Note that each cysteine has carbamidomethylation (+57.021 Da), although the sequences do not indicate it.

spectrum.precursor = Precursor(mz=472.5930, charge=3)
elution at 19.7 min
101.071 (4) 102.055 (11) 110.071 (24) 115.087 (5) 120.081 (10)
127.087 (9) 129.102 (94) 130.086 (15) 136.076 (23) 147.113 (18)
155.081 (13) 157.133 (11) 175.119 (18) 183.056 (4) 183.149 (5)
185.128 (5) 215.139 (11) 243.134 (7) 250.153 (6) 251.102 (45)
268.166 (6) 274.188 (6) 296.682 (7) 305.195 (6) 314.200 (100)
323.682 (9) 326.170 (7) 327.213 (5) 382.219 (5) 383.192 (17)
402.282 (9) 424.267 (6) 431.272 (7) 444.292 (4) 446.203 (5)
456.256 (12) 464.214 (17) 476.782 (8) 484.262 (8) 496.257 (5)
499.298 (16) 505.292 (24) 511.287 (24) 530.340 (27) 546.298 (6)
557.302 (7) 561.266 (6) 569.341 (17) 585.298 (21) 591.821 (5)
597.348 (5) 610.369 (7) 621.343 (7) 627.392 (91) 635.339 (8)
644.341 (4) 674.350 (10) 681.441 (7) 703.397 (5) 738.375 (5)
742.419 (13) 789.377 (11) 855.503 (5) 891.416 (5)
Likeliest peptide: DYKGPLDPQRVK (confident, 99%)
Formula: C63H102N18O19
Calculated monoisotopic mass: 1414.7569 Da
Precursor error: +0.2 ppm
Matched intensity: 66%
Backbone bonds with an ion: 9 of 11
Protein: Myomesin-3 (MYOM3, Q5VTT5)
Position in protein: 935-946
Observed mass: 1414.757 Da
Fragment matches:
* 101.071 = imm. Q
* 127.087 = internal GP-CO
* 129.102 = y1-H2O
* 130.086 = y1-NH3
* 136.076 = imm. Y
* 147.113 = y1
* 155.081 = internal GP
* 251.102 = a2
* 268.166 = internal GPL
* 314.200 = y5 2+
* 326.170 = internal PLD
* 382.219 = internal PQR
* 383.192 = internal GPLD
* 402.282 = y3
* 446.203 = b4-H2O
* 464.214 = b4
* 476.782 = y8 2+
* 505.292 = y9 2+
* 530.340 = y4
* 561.266 = b5
* 569.341 = y10 2+
* 610.369 = y5-NH3
* 627.392 = y5
* 674.350 = b6
* 742.419 = y6
* 789.377 = b7
* 855.503 = y7

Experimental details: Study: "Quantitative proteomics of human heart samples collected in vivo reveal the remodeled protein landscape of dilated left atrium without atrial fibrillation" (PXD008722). The biological material was derived from Homo sapiens. Conditions of this sample: material: right atrium biopsy; clinical group: mitral valve regurgitation; fraction: 7. Proteins were proteolysed with trypsin. The mass spectrometer used was Q Exactive, with HCD as the fragmentation method.